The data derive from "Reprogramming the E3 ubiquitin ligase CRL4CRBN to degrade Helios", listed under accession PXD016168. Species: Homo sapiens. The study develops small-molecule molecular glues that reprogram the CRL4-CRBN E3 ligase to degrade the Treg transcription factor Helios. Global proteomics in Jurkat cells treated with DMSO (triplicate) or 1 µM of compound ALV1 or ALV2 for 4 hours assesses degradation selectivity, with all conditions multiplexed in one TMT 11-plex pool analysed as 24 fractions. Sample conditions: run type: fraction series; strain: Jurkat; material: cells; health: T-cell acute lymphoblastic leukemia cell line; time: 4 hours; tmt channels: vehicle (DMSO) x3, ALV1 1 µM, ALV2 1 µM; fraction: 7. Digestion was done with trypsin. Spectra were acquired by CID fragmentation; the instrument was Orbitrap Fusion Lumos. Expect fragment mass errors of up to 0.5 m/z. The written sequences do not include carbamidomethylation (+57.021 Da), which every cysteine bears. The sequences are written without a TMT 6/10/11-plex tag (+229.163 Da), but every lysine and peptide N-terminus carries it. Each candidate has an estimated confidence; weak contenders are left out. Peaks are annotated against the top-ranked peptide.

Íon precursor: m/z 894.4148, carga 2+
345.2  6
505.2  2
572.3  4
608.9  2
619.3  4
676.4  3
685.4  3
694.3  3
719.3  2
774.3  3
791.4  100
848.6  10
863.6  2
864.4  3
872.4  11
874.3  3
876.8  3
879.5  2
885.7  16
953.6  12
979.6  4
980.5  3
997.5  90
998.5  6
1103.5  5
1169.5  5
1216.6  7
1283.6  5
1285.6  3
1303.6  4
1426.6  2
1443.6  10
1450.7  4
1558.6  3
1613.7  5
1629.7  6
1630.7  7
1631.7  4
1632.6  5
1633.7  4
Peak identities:
- 345.2: b1+
- 505.2: b2+
- 572.3: y4+
- 619.3: b3+
- 676.4: b4+
- 685.4: y5+
- 774.3: b5-NH3+
- 791.4: b5+
- 864.4: a6+
- 874.3: b6-H2O+
- 879.5: y7-NH3+
- 885.7: prec-H2O++
- 979.6: y8-H2O+
- 997.5: y8+
- 998.5: y8+ iso1
- 1103.5: b8+
- 1169.5: y10+
- 1216.6: b9+
- 1283.6: y11+
- 1285.6: b10-H2O+
- 1303.6: b10+
- 1426.6: y12-NH3+
- 1443.6: y12+
- 1450.7: b11+
- 1613.7: b12+
Candidate sequences:
  DCNGDTPNLSFYR | 99%
Mods: only the fixed ones
Molecular formula: C73[13C]4H115N20[15N]O26S
Error: +0.2 ppm
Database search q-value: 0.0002
From protein: Opioid growth factor receptor (OGFR, Q9NZT2)
Residues: 86-98
Organism: Homo sapiens
Measured neutral mass: 1786.815 Da
Order not fixed by the main ion series: T6-N8